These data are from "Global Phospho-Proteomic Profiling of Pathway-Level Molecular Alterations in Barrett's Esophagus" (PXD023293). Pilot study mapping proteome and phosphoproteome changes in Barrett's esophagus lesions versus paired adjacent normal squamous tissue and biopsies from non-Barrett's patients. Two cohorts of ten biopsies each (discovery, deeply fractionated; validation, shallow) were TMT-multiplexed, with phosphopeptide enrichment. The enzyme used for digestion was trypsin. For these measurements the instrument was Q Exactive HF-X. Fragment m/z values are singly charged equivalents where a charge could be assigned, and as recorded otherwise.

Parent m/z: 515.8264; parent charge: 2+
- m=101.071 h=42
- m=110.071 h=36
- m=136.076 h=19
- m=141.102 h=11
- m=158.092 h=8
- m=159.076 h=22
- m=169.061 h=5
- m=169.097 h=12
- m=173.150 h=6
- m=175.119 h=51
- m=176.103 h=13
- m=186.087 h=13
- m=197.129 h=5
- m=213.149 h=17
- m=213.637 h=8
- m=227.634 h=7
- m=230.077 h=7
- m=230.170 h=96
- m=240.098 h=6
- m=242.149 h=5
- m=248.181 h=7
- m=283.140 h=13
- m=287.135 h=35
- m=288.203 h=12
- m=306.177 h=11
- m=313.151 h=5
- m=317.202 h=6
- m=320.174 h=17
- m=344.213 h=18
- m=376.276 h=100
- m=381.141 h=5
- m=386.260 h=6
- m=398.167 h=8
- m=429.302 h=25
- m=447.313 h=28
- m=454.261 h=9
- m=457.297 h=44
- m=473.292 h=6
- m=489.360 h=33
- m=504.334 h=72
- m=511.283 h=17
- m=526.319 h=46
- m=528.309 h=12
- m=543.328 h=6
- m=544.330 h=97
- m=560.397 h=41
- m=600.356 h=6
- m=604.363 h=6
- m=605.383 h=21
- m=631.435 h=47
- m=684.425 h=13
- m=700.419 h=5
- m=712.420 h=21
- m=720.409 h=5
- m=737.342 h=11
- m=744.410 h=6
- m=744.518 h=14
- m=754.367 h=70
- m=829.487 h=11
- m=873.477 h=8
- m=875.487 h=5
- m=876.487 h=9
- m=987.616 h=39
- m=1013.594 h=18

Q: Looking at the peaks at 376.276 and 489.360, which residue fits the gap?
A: The match is leucine or isoleucine (L/I): gap 113.084, residue mass 113.084.

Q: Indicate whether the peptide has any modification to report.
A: Yes. The peptide carries the following: a TMT 6/10/11-plex tag on K8.

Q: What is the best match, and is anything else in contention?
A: TGQLAAIK(tmt)
Confidence: 99%

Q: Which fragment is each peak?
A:
376.276,y1
230.170,tag ion
631.435,y4
101.071,immonium Q
560.397,y3
287.135,b3
489.360,y2
159.076,b2
744.518,y5

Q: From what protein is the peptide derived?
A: TRAF2 and NCK-interacting protein kinase (TNIK, Q9UKE5), residues 47 to 54 (not unique: other genes encoding it, 2).

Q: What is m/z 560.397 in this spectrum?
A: The ion observed at m/z 560.397 is y3. It represents the last 3 residues (AIK), charge 1+.